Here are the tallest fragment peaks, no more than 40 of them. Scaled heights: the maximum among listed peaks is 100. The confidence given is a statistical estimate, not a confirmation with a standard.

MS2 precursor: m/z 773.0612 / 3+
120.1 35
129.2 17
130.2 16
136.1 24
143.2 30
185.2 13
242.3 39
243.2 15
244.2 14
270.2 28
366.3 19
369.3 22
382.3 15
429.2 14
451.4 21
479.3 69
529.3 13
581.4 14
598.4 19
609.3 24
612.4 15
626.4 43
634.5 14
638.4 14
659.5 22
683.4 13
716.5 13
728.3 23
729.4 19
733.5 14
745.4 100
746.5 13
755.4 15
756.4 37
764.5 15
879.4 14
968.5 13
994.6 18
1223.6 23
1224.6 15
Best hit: (cam)-LVVWGANPSITQDDLDLFEK - weak, 40%; or something unlisted - weak, 60%
Observed mass: 2316.162 Da
Annotation:
120.1 35 imm F
129.2 17 y1-H2O
130.2 16 ?
136.1 24 ?
143.2 30 a1
185.2 13 b3++
242.3 39 a2
243.2 15 ?
244.2 14 ?
270.2 28 b2
366.3 19 ?
369.3 22 b3
382.3 15 ?
429.2 14 ?
451.4 21 ?
479.3 69 ?
529.3 13 ?
581.4 14 ?
598.4 19 b11++
609.3 24 ?
612.4 15 b5
626.4 43 ?
634.5 14 ?
638.4 14 ?
659.5 22 ?
683.4 13 b6
716.5 13 ?
728.3 23 ?
729.4 19 ?
733.5 14 ?
745.4 100 ?
746.5 13 ?
755.4 15 ?
756.4 37 ?
764.5 15 y6
879.4 14 y7
968.5 13 ?
994.6 18 y8
1223.6 23 y10
1224.6 15 y10 isotope

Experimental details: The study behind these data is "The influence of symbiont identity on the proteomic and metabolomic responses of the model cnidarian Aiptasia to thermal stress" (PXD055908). Derived from Exaiptasia diaphana. Sample details: material: host tissue fraction (symbionts removed). The enzyme used for digestion was trypsin. Instrument and fragmentation method: Orbitrap Fusion Lumos, HCD. Fragment masses are of low resolution, good to about 0.5 m/z.